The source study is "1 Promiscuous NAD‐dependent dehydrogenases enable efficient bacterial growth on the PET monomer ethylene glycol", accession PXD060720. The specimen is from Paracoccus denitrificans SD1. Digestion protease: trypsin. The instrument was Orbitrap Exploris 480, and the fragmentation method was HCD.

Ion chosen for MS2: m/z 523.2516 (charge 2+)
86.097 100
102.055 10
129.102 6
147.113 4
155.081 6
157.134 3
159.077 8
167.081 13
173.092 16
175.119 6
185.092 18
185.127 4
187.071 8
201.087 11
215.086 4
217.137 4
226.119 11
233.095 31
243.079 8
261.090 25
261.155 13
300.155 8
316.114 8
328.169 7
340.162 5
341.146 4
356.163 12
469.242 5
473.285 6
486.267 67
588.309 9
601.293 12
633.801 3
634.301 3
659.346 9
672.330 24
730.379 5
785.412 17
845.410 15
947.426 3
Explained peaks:
* 86.097 = imm. L/I
* 102.055 = imm. E
* 173.092 = a2
* 175.119 = y1
* 201.087 = b2
* 300.155 = int DAL
* 316.114 = b3
* 473.285 = y4
* 588.309 = y5
* 659.346 = y6
* 730.379 = y7
* 845.410 = y8
Candidates, best first:
#1 AEDAADALNR | probable
Modifications: none
Monoisotopic mass: 1044.4836 Da
Bonds covered: 6 of 9
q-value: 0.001
From protein: Trk system potassium uptake protein TrkA (Pden_4126, A1B9J6)
Organism: Paracoccus denitrificans
Observed mass: 1044.489 Da
Residues the ladder does not order: A1-E2, A7-N9
Likely interfering peptide: EMIADPQNK (2+, m/z 523.25): y1 147.113, b2 261.090, y2 261.155, y4 486.267, y5 601.293, y6 672.330, y7 785.412